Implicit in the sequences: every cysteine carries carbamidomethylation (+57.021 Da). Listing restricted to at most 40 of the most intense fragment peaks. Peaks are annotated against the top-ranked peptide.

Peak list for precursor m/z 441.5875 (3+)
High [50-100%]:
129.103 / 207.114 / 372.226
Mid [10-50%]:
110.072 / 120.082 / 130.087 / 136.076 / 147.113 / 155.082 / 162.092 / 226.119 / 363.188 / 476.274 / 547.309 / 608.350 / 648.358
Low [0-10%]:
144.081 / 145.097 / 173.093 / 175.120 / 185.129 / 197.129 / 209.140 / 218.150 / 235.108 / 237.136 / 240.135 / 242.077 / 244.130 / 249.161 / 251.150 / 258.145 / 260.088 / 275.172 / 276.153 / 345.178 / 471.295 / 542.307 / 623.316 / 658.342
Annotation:
Imm-H 110.072
y1-H2O 129.103
y1-NH3 130.087
y1 147.113
b3++ 173.093
y2 218.150
PGA internal 226.119
DGS-H2O internal 242.077
y3-NH3 258.145
DGS internal 260.088
y3 275.172
b3 345.178
y4 372.226
y5 471.295
y11++ 547.309
y6 608.350
Peptide matches:
  TKDGSLLHVPGAK, probability 0.99
Monoisotopic mass: 1321.7354 Da | Mass error: +4.0 ppm | Matched intensity: 52% | Backbone bonds with an ion: 8 of 12 | Observed mass: 1321.741 Da

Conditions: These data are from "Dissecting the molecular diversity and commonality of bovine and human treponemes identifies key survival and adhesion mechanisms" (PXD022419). The sample: material: cell pellet. Protease: trypsin. The instrument used was Q Exactive.